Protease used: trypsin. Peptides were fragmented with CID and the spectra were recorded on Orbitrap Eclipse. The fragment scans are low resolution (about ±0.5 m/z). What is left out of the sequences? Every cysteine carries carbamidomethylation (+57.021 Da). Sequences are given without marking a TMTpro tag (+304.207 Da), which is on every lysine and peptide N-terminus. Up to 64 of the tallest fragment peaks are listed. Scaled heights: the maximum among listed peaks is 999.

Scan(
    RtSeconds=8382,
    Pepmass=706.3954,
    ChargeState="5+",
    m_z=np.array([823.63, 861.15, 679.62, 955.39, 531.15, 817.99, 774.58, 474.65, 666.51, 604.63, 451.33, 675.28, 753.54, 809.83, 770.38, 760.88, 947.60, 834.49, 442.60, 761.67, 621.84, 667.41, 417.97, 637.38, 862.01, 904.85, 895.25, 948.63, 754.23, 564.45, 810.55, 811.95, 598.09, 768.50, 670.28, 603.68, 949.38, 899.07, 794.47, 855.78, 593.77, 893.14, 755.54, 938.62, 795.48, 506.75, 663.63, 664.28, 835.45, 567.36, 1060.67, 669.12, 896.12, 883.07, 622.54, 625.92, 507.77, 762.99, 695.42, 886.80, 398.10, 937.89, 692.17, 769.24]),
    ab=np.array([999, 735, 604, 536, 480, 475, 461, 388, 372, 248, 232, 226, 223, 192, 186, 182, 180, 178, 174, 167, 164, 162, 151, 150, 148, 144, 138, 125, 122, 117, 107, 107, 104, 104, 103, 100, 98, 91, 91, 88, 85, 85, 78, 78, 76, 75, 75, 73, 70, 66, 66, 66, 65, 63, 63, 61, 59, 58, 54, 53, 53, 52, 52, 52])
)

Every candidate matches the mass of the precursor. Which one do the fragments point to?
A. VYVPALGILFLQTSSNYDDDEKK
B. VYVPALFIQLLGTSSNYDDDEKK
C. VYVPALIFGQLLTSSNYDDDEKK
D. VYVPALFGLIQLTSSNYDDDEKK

The answer is C, VYVPALIFGQLLTSSNYDDDEKK.

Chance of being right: 0.99
Matched peaks:
y2^2 442.60
y1 451.33
y4^2 564.45
b2 567.36
y5^2 621.84
b3 666.51
b3 13C 667.41
y12^3 675.28
y6^2 679.62
b11^2 753.54
y7^2 760.88
y15^3 774.58
y8^2 817.99
y16^3 823.63
b5 834.49
b5 13C 835.45
b14-H2O^2 895.25
y18^3 899.07
b15-H2O^2 938.62
b6 or b15^2 947.60
y11^2 955.39
b7 1060.67